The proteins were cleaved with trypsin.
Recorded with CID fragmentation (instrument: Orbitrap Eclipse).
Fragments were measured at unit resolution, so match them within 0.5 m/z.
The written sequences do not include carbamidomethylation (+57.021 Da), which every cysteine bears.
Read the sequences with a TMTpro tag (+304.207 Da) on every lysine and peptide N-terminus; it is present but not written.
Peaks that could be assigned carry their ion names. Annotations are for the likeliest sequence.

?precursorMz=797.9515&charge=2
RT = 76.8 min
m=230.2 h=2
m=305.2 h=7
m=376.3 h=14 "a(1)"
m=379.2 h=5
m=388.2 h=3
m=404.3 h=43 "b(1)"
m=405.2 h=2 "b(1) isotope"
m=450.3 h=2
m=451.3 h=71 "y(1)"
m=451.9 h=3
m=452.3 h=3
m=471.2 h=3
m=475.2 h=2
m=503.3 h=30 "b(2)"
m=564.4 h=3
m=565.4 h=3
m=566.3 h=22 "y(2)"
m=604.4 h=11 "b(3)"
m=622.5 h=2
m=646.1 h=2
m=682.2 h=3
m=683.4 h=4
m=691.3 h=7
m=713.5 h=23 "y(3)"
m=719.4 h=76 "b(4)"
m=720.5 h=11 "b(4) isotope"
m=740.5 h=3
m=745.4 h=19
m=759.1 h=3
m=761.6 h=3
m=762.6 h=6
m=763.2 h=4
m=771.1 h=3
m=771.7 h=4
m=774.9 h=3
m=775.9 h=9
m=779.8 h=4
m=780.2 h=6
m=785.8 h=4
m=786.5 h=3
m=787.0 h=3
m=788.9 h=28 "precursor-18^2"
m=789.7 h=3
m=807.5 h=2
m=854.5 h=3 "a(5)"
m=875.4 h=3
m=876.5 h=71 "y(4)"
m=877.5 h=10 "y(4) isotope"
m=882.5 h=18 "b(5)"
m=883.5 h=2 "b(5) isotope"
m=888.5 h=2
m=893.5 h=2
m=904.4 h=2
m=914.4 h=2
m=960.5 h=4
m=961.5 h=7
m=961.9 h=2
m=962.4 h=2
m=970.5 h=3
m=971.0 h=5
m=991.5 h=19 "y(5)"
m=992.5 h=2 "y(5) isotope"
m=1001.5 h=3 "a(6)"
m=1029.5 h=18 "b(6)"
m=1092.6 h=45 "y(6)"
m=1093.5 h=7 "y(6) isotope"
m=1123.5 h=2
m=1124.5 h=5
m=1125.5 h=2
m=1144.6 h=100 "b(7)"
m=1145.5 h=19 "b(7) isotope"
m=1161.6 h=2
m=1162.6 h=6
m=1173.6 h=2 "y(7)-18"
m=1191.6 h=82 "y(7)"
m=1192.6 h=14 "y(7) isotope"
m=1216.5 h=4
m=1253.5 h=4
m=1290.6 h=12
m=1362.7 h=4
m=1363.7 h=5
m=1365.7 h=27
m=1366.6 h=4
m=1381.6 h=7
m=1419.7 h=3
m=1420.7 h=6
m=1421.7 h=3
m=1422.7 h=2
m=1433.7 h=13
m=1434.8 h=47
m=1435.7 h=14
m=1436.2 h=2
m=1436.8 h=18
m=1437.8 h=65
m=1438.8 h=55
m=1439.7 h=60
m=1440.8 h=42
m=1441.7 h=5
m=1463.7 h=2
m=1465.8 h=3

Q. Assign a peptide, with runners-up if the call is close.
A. VVTDYFDK
How sure: confident
Not ruled out: -

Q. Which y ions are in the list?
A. y1, y2, y3, y4, y5, y6 and y7.

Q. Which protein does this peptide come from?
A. Aconitate hydratase (acnA, A0ABY3WH44), residues 490 to 497 (shared; other genes: 1).

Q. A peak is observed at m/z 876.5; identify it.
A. Assignment for m/z 876.5: y(4), i.e. the last 4 residues (YFDK), charge 1+.

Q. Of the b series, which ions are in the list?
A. b1, b2, b3, b4, b5, b6 and b7.